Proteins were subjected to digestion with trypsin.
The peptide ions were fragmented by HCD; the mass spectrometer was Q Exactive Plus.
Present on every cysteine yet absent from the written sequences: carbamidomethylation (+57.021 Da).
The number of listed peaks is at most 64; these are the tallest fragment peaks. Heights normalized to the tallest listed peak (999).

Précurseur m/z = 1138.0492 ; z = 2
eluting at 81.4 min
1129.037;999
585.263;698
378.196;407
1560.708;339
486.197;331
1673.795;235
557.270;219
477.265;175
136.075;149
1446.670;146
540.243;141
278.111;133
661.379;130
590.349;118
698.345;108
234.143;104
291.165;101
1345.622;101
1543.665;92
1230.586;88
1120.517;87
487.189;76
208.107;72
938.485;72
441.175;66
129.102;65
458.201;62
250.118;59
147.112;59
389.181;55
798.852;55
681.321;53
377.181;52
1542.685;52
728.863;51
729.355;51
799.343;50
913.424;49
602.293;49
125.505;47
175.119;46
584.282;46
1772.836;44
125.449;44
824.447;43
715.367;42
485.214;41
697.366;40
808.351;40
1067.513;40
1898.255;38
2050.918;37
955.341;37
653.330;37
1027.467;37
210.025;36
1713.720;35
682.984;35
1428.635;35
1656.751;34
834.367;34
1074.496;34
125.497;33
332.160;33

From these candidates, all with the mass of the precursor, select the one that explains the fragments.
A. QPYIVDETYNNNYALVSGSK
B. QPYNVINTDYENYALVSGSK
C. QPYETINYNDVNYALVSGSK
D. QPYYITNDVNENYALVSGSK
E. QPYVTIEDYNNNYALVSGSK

B, that is, QPYNVINTDYENYALVSGSK.

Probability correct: 99%
Fragment ions: 147.112 is y1+; 234.143 is y2+; 291.165 is y3+; 378.196 is y4+; 477.265 is y5+; 590.349 is y6+; 661.379 is y7+; 824.447 is y8+; 938.485 is y9+; 1230.586 is y11+; 1345.622 is y12+; 1446.670 is y13+; 1560.708 is y14+; 1673.795 is y15+; 389.181 is b3+; 602.293 is b5+; 715.367 is b6+; 129.102 is y1-H2O+; 1542.685 is y14-H2O+; 1656.751 is y15-NH3+; 208.107 is b2-H2O+; 485.214 is b4-H2O+; 486.197 is b4-NH3+; 584.282 is b5-H2O+; 585.263 is b5-NH3+; 697.366 is b6-H2O+; 698.345 is b6-NH3+; 1129.037 is prec-H2O++; 250.118 is internal YN-CO; 278.111 is internal YN; 377.181 is internal YNV; 136.075 is Y immonium